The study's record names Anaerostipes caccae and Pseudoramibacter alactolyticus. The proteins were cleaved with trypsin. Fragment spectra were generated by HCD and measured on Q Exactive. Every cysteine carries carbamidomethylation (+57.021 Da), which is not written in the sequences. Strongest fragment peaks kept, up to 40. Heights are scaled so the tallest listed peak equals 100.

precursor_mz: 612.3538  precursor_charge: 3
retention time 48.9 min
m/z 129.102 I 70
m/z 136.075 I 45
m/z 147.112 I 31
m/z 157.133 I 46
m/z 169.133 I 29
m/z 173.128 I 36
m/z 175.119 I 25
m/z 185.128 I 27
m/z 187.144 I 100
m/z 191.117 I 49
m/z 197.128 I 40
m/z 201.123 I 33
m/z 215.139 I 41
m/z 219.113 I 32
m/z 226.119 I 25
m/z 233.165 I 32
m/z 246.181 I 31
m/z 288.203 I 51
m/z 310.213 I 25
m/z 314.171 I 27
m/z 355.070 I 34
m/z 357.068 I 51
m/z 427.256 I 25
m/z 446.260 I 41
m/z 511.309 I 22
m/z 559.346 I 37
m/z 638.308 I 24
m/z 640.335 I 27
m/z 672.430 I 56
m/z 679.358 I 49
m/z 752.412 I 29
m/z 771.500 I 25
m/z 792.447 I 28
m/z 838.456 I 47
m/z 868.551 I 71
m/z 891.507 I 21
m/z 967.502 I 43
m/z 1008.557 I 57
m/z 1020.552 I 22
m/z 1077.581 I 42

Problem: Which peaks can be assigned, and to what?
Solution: 129.10 -> y(1)-H2O; 147.11 -> y(1); 233.17 -> a(2); 246.18 -> y(2); 310.21 -> PVL internal; 314.17 -> LAE internal; 427.26 -> LLAE internal; 446.26 -> y(4); 511.31 -> b(4); 559.35 -> y(5); 672.43 -> y(6); 771.50 -> y(7); 838.46 -> b(7); 868.55 -> y(8); 967.50 -> b(8)

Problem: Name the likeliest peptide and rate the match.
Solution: {"LFLHVNNEPVLLAEVK": "99%"}

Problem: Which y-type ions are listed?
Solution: y1, y2, y4, y5, y6, y7 and y8.

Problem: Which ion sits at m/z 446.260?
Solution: You are looking at y(4) at m/z 446.260, which corresponds to the last 4 residues (AEVK), charge 1+.

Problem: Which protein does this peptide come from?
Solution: DUF1833 domain-containing protein (ANACAC_00610, B0MAN5, Anaerostipes caccae), residues 18 to 33.